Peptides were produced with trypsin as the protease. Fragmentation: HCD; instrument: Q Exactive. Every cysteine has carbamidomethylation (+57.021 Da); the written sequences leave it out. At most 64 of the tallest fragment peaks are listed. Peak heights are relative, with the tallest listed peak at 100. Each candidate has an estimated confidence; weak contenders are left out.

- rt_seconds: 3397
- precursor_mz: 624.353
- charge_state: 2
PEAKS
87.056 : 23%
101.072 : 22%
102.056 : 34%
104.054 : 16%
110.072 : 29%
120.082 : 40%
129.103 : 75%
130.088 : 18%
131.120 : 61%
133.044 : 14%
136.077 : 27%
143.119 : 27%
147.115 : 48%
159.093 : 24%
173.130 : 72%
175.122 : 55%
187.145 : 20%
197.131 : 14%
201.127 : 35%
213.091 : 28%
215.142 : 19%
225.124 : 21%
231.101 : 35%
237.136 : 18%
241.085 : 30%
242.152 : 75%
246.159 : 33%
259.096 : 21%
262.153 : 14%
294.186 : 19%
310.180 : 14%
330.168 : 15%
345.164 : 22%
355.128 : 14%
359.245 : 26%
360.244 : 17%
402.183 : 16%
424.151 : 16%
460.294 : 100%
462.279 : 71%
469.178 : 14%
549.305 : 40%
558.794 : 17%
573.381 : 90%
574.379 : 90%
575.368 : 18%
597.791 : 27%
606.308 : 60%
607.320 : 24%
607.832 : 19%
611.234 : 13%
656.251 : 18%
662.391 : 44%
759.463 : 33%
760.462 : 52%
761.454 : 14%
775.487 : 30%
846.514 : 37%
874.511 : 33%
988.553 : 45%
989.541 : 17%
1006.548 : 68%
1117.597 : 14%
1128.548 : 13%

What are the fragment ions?
147.115 is y1 +K, 294.186 is y2 +F, 462.279 is y4 +PA, 549.305 is y5 +S, 662.391 is y6 +L, 775.487 is y7 +I, 846.514 is y8 +A, 1006.548 is y9 +C, 242.152 is b2 +LQ, 402.183 is b3 +C, 129.103 is y1-18, 130.088 is y1-17, 558.794 is y10-18(2+), 225.124 is b2-17, 345.164 is internal CAI, 101.072 is Q immonium, 120.082 is F immonium, 133.044 is C(cam) immonium

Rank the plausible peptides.
LQCAILSPAFK (0.99)

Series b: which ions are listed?
b2 and b3.

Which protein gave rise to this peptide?
Heat shock 70 kDa protein 4L (HSPA4L, O95757), residues 378 to 388; number of other genes with the same peptide: 2.

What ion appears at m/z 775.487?
m/z 775.487 is identified as y7, representing the last 7 residues (ILSPAFK), charge 1+.